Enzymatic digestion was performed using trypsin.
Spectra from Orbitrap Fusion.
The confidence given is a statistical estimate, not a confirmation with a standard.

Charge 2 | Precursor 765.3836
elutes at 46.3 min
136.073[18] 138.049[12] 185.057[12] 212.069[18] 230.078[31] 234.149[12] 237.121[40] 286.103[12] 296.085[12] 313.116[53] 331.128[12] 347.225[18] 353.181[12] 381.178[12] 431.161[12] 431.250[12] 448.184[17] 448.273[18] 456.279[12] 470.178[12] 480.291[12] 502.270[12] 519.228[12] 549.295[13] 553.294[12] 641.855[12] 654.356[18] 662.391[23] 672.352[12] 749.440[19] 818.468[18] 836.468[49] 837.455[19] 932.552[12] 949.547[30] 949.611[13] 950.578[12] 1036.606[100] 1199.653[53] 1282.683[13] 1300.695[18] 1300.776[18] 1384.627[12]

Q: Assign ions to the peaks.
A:
Imm-Y	136.073
b2-H2O+	212.069
b2+	230.078
y2+	234.149
b3-H2O+	313.116
b3+	331.128
y3+	347.225
y4-NH3+	431.250
y4+	448.273
y12-H2O++	641.855
y7+	749.440
y8-H2O+	818.468
y8+	836.468
y9+	949.547
y10+	1036.606
y11+	1199.653
y12-H2O+	1282.683
y12+	1300.695

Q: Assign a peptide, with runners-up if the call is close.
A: DNTYSLSSTLTLSK
Estimated probability: 99%
Other contenders: none

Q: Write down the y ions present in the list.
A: y2, y3, y4, y7, y8, y9, y10, y11 and y12.

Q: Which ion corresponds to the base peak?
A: m/z 1036.606 is assigned as y10+, that is, the last 10 residues (SLSSTLTLSK), charge 1+.